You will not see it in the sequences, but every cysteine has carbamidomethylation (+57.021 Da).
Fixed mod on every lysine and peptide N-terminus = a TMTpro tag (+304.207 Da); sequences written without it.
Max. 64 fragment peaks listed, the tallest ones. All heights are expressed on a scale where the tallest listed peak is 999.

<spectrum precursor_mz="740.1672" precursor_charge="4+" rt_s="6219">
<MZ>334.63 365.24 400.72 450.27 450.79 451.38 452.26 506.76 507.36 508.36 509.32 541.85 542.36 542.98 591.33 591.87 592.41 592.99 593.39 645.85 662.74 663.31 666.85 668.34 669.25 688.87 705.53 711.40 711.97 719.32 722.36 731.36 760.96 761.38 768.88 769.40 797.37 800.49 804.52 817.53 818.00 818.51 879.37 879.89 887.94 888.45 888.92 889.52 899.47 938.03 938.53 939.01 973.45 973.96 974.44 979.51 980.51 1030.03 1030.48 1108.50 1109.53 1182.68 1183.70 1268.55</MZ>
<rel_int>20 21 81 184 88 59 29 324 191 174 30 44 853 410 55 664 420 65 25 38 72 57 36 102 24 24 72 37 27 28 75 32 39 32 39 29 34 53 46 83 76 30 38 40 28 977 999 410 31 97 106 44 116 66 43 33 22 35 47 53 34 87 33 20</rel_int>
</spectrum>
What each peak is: 400.72 = b5^2+ | 450.27 = b6^2+ | 506.76 = b7^2+ | 542.36 = b8^2+ | 591.87 = b9^2+ | 668.34 = y3 | 669.25 = y3 isotope | 768.88 = y11^2+ | 797.37 = y4 | 800.49 = b5 | 804.52 = y12^2+ | 817.53 = b14^2+ | 888.92 = y14^2+ | 899.47 = b6 | 938.03 = y15^2+ | 973.45 = y16^2+ | 979.51 = y6-H2O | 1030.03 = y17^2+ | 1182.68 = b9 | 1183.70 = b9 isotope
Proposed peptides: {"VPDLAVLAVPAAVLPETAEECGK": "very high"}
PTMs: only the fixed ones | Intensity explained: 48% | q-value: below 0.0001 | Protein match: Protein acetyltransferase (KY5_7217, A0A291QLA6) | Residues: 256-278 | Neutral mass: 2956.640 Da | Stretches of unproven order: V1-A5, P10-A11, V13-L14, P15-E19, C21-K23

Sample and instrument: The sample was sourced from Streptomyces formicae. Sample details: material: whole-cell biomass; medium: SFM agar; time: 5 days growth. The digest was prepared with trypsin. The instrument in this experiment was Orbitrap Eclipse; ions were fragmented by CID. Fragment m/z values are accurate only to about 0.5.